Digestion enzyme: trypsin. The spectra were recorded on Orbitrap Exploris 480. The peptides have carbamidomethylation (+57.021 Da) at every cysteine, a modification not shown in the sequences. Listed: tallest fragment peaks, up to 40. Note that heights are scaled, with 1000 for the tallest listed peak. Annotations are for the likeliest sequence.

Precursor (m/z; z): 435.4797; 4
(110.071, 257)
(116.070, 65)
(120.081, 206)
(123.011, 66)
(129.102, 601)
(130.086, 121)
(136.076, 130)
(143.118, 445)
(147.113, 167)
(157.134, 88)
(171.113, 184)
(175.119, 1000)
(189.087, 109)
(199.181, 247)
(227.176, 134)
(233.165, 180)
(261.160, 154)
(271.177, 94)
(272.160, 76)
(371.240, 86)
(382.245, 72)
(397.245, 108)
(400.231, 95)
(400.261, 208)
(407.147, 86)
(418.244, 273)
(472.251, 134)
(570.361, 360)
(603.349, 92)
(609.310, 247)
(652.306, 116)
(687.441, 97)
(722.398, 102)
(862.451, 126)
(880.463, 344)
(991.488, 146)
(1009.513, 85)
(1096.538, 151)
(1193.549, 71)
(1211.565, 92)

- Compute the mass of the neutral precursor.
  The expression (m/z − 1.00728) × 4 evaluates to 1737.890 Da.

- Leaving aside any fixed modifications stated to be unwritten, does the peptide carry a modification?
  No, there is none to report.

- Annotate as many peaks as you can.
  129.10 (y(1)-H2O+); 880.46 (y(8)+); 110.07 (Imm-H); 199.18 (a(2)+); 609.31 (y(5)+); 147.11 (y(1)+); 1096.54 (y(10)+); 991.49 (y(9)-H2O+); 472.25 (y(4)+); 227.18 (b(2)+); 862.45 (y(8)-H2O+); 130.09 (y(1)-NH3+); 397.25 (b(4)-H2O+); 722.40 (y(6)+); 1211.57 (y(11)+); 1009.51 (y(9)+); 272.16 (int(GTI)); 1193.55 (y(11)-H2O+)

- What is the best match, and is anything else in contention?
  1. IISTLDSEGTIHHTSK (confidence 99%)

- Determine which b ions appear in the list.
  b2.

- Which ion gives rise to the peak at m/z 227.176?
  m/z 227.176 is b(2)+: the first 2 residues (II), charge 1+.